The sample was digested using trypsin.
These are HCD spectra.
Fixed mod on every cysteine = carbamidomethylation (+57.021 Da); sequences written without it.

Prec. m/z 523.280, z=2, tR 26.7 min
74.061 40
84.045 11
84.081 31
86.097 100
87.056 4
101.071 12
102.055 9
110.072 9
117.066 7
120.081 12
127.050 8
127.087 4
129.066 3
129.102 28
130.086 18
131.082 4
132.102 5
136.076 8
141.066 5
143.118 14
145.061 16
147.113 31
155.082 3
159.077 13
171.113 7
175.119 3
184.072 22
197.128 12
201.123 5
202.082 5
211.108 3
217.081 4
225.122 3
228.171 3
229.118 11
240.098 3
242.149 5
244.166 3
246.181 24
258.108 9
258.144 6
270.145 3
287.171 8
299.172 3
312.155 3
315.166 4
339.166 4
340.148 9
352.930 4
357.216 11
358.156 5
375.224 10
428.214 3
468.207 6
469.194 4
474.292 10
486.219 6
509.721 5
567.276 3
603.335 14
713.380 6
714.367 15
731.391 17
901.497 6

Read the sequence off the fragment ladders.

The precursor is at m/z 523.280, its charge is 2+, and its neutral mass is 1044.545 Da.

y series (read from the C-terminus; start 19.018, water plus a proton):
y1 147.113: +128.095 = K
y2 246.181: +99.068 = V
y3 375.224: +129.043 = E
y4 474.292: +99.068 = V
y5 603.335: +129.043 = E
y6 731.391: +128.056 = Q
y8 901.497: +170.106 = perhaps A + V, or G + L/I (order unknown)
Last y -> MH+ (whole peptide): 144.06 = perhaps G + S (order unknown)

b-ion ladder, read starting at the N-terminus, from a single proton (1.007):
b 145.061: +144.054 = perhaps G + S (order unknown)
b 202.082: +57.021 = G
b 315.166: +113.084 = L/I

Putting the steps together: <144.054>GLQEVEVK. This is not a full sequence. Any L could be I.

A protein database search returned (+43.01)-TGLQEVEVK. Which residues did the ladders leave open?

144.054 Da is (+43.01)-T, whose residues add up to 144.053.
Whole peptide: calculated 1044.545 Da, measured 1044.545.

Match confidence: 99%
Fragment annotation:
74.061,imm(T)
84.045,imm(E-H2O)
84.081,imm(K-NH3)
86.097,imm(L/I)
101.071,imm(Q)
102.055,imm(E)
117.066,a1
129.102,y1-H2O
130.086,y1-NH3
143.118,GL-CO internal
145.061,b1
147.113,y1
171.113,GL internal
184.072,b2-H2O
201.123,EV-CO internal
202.082,b2
211.108,EV-H2O internal
228.171,y2-H2O
229.118,EV internal
240.098,QE-H2O internal
242.149,LQ internal
246.181,y2
258.108,QE internal
287.171,a3
299.172,GLQ internal
315.166,b3
357.216,y3-H2O
375.224,y3
428.214,GLQE internal
474.292,y4
486.219,QEVE internal
603.335,y5
713.380,y6-H2O
714.367,y6-NH3
731.391,y6
901.497,y8